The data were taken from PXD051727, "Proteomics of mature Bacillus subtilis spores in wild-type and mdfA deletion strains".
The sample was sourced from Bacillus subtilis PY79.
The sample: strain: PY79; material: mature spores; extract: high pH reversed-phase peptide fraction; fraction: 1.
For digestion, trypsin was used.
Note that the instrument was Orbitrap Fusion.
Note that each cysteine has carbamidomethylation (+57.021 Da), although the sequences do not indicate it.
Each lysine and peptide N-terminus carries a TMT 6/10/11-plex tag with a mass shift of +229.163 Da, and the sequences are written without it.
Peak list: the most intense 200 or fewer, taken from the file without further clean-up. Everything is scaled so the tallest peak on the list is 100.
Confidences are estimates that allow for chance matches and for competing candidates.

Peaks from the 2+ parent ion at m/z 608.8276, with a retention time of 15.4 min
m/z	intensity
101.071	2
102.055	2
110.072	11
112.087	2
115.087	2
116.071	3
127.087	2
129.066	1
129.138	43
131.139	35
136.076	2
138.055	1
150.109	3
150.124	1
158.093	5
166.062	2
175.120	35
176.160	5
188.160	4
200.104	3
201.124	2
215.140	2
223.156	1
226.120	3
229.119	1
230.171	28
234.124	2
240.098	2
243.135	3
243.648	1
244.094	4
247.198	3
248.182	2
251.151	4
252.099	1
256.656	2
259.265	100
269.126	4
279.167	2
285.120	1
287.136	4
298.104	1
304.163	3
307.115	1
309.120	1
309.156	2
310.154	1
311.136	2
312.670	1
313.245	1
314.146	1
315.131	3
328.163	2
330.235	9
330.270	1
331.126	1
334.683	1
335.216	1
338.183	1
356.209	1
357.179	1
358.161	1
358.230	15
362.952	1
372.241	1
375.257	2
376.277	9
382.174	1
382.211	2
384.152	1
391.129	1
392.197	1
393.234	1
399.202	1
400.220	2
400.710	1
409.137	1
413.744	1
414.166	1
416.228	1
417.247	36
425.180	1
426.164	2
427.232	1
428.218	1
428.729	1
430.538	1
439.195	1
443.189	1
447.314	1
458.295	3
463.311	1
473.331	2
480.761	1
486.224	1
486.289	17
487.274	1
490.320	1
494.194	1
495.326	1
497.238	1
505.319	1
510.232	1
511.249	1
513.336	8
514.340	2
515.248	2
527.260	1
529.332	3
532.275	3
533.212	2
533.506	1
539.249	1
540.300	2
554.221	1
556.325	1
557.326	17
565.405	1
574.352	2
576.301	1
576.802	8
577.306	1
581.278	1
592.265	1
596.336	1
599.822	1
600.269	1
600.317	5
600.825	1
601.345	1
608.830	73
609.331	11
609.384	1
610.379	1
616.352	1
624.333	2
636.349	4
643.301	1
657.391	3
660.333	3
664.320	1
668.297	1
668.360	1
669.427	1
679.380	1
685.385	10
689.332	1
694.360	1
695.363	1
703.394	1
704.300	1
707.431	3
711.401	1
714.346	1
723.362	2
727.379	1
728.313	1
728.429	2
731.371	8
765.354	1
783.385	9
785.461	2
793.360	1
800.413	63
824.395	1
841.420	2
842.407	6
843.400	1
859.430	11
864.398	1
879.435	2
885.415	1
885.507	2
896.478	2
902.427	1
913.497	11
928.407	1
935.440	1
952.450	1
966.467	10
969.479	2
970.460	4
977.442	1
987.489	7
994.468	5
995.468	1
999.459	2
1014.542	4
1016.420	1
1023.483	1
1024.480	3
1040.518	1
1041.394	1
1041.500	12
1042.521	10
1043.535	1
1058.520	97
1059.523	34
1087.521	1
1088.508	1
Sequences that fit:
#1 QQAQDLER, 0.99
PTMs: only the fixed ones | Chemical formula: C47[13C]4H86N15[15N]O18 | Precursor error: -0.3 ppm | Share of listed intensity explained: 52% | Bonds covered: 7 of 7 | Observed mass: 1215.641 Da | Stretches of unproven order: none
Ion assignments:
- 101.071: Q immonium
- 102.055: E immonium
- 112.087: R-NH3 immonium
- 129.138: tag reporter
- 131.139: tag reporter
- 158.093: y1-NH3
- 175.120: y1
- 200.104: QA internal
- 201.124: DL-CO internal
- 215.140: LE-CO internal
- 229.119: DL internal
- 230.171: intact tag
- 243.135: LE internal
- 244.094: QD internal
- 287.136: y2-NH3
- 304.163: y2
- 315.131: AQD internal
- 328.163: QAQ internal
- 330.235: a1
- 357.179: QDL internal
- 358.161: DLE internal
- 358.230: b1
- 400.220: y3-NH3
- 417.247: y3
- 428.218: AQDL internal
- 443.189: QAQD internal
- 458.295: a2
- 486.224: QDLE internal
- 486.289: b2
- 515.248: y4-NH3
- 529.332: a3
- 532.275: y4
- 540.300: b3-NH3
- 557.326: b3
- 599.822: precursor-H2O²⁺
- 600.317: precursor-NH3²⁺
- 608.830: precursor²⁺
- 609.331: precursor²⁺+i
- 643.301: y5-NH3
- 657.391: a4
- 660.333: y5
- 668.360: b4-NH3
- 685.385: b4
- 714.346: y6-NH3
- 731.371: y6
- 783.385: b5-NH3
- 800.413: b5
- 841.420: y7-H2O
- 842.407: y7-NH3
- 859.430: y7
- 885.507: a6
- 896.478: b6-NH3
- 913.497: b6